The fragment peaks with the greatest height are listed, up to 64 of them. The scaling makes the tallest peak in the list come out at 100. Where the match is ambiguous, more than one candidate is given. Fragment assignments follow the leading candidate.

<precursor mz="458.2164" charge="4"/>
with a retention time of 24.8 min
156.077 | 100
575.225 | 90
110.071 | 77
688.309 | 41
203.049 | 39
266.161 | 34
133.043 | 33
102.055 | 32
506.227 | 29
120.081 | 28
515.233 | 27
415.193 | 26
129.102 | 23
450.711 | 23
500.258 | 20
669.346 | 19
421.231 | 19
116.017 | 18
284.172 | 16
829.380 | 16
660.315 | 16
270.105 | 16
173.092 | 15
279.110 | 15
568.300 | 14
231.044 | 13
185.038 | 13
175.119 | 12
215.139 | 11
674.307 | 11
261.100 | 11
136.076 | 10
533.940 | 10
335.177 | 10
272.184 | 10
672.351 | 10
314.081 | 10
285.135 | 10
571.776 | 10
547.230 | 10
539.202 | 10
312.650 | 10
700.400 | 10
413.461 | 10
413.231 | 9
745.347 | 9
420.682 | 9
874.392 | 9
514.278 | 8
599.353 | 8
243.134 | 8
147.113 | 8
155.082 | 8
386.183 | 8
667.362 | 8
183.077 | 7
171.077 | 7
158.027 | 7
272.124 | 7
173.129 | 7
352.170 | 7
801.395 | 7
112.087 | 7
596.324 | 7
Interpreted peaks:
| m/z | ion |
|---|---|
| 102.06 | immonium E |
| 110.07 | immonium H |
| 112.09 | immonium R-NH3 |
| 116.02 | a1 |
| 120.08 | immonium F |
| 133.04 | immonium C(cam) |
| 156.08 | y1 |
| 203.05 | a2 |
| 215.14 | internal LE-CO |
| 231.04 | b2 |
| 243.13 | internal LE |
| 266.16 | y2-H2O |
| 279.11 | b5-H2O^2+ |
| 284.17 | y2 |
| 285.14 | internal FH |
| 314.08 | b3-H2O |
| 335.18 | y5^2+ |
| 386.18 | internal TFH |
| 413.23 | internal FHK |
| 415.19 | y6^2+ |
| 421.23 | y3 |
| 450.71 | y7^2+ |
| 500.26 | y12^3+ |
| 506.23 | y8-H2O^2+ |
| 514.28 | internal TFHK |
| 515.23 | y8^2+ |
| 533.94 | y13^3+ |
| 547.23 | a5 |
| 568.30 | y4 |
| 571.78 | y9^2+ |
| 575.23 | b5 |
| 660.32 | a6 |
| 669.35 | y5 |
| 688.31 | b6 |
| 801.40 | b7 |
| 829.38 | y6 |
Leading candidate: C[+39.9949]STSRLLEAC[+57.0215]TFHKH
Estimated probability: 75%
Measured neutral mass: 1828.836 Da

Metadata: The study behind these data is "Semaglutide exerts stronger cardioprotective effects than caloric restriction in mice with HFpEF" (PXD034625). Sample source (organism): Mus musculus. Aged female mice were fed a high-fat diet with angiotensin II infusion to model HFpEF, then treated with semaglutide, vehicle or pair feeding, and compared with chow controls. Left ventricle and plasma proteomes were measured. The sample: material: blood plasma. Protein digestion was performed with trypsin. Spectra were acquired by HCD fragmentation.